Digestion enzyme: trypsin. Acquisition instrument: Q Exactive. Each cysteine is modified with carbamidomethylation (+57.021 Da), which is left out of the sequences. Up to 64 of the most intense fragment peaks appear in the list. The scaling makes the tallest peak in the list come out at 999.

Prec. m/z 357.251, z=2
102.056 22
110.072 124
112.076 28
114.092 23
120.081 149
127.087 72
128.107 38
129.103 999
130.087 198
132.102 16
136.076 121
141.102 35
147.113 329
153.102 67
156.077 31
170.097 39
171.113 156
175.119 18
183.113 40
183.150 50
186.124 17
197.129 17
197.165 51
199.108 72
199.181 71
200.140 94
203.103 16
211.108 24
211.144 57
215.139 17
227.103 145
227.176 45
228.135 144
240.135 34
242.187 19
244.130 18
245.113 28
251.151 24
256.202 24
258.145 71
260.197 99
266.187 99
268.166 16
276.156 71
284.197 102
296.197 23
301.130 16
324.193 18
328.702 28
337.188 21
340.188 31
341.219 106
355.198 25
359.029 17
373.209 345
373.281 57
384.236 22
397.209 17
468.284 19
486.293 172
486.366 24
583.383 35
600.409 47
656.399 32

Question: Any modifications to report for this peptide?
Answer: No.

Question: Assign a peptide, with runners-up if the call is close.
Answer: {"LGGIILK": 0.99}

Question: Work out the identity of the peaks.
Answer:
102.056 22 unassigned
110.072 124 unassigned
112.076 28 unassigned
114.092 23 unassigned
120.081 149 unassigned
127.087 72 unassigned
128.107 38 unassigned
129.103 999 y1-H2O
130.087 198 y1-NH3
132.102 16 unassigned
136.076 121 unassigned
141.102 35 unassigned
147.113 329 y1
153.102 67 b2-H2O
156.077 31 unassigned
170.097 39 unassigned
171.113 156 b2
175.119 18 unassigned
183.113 40 unassigned
183.150 50 unassigned
186.124 17 unassigned
197.129 17 unassigned
197.165 51 unassigned
199.108 72 unassigned
199.181 71 unassigned
200.140 94 a3
203.103 16 unassigned
211.108 24 unassigned
211.144 57 unassigned
215.139 17 unassigned
227.103 145 unassigned
227.176 45 unassigned
228.135 144 b3
240.135 34 unassigned
242.187 19 y2-H2O
244.130 18 unassigned
245.113 28 unassigned
251.151 24 unassigned
256.202 24 unassigned
258.145 71 unassigned
260.197 99 y2
266.187 99 unassigned
268.166 16 unassigned
276.156 71 unassigned
284.197 102 int. GII
296.197 23 unassigned
301.130 16 unassigned
324.193 18 unassigned
328.702 28 unassigned
337.188 21 unassigned
340.188 31 unassigned
341.219 106 b4
355.198 25 unassigned
359.029 17 unassigned
373.209 345 unassigned
373.281 57 y3
384.236 22 unassigned
397.209 17 unassigned
468.284 19 unassigned
486.293 172 unassigned
486.366 24 y4
583.383 35 y6-NH3
600.409 47 y6
656.399 32 unassigned

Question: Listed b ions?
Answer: b2, b3 and b4.